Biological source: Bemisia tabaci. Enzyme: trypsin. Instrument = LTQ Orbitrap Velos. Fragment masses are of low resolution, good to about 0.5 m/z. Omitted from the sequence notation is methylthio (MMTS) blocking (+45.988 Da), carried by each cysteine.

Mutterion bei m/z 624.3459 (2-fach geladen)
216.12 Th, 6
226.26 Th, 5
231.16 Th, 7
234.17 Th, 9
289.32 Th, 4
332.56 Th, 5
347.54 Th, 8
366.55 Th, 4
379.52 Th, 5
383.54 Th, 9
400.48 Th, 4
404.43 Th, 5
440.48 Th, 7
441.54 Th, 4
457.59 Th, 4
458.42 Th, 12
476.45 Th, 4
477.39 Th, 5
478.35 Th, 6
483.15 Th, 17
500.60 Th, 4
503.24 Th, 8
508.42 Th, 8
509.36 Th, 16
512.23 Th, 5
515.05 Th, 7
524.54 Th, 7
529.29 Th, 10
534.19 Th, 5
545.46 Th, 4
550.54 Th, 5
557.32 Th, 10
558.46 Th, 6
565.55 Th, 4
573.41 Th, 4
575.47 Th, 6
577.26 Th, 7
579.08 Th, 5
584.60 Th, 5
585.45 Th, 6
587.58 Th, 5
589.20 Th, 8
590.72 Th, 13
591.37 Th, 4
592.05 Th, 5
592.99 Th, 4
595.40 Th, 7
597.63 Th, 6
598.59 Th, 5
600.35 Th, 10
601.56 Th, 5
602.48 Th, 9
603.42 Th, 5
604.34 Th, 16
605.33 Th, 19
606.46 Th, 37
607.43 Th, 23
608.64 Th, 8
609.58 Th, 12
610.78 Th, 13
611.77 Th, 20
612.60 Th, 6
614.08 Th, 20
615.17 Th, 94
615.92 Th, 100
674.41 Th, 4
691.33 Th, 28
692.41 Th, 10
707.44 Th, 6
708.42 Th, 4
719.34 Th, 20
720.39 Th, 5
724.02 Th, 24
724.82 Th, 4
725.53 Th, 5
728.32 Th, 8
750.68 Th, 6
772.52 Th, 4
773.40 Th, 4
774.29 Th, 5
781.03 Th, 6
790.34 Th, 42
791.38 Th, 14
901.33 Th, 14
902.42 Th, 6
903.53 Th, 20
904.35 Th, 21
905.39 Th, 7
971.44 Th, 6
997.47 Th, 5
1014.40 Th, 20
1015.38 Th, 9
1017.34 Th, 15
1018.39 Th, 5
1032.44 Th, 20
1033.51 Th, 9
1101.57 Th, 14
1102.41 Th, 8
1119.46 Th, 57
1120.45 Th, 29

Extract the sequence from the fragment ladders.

Precursor record: m/z 624.3459 | charge 2+ | neutral mass 1246.677 Da.

y series, C-terminal residue first, counted from water plus a proton (19.018):
y2 234.17: +215.15 = maybe K/Q + S, or N + T; order not shown
y(n) 577.26: +343.09 = residues left unassigned
y(n) 691.33: +114.07 = N
y(n) 790.34: +99.01 = V
y(n) 903.53: +113.19 = L/I
y(n) 1032.44: +128.91 = E
y(n) 1119.46: +87.02 = S
How far from the last y ion to MH+? 128.22 = K/Q

b series from the N-terminal end, starting value H+ (1.007):
b(n) 557.32: +556.31 = residues left unassigned
b(n) 901.33: +344.01 = residues left unassigned
b(n) 1014.40: +113.07 = L/I
b(n) 1101.57: +87.17 = S
What is left from the last b ion to MH+ less water: 128.10 = K/Q

The complement of y 577.26 lies 229.90 from b 901.33: maybe D + D, or E + T, or M + V; order not shown

Partial sequence: (K/Q)SELVN[229.90 Da]LS(K/Q). L = Leu or Ile.

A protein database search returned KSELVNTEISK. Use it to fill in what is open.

229.90 Da is TE, whose residues add up to 230.090.
Total: 1246.677 Da calculated, 1246.677 Da from the precursor.

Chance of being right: 0.99
Marked peaks: 234.17 y2 | 577.26 y5 | 691.33 y6 | 790.34 y7 | 903.53 y8 | 1032.44 y9 | 1119.46 y10 | 557.32 b5 | 901.33 b8 | 1014.40 b9 | 1101.57 b10 | 773.40 y7-NH3 | 997.47 b9-NH3 | 615.17 precursor-H2O++ | 692.41 y6 M+1 | 791.38 y7 M+1 | 902.42 b8 M+1 | 1015.38 b9 M+1 | 1033.51 y9 M+1 | 1120.45 y10 M+1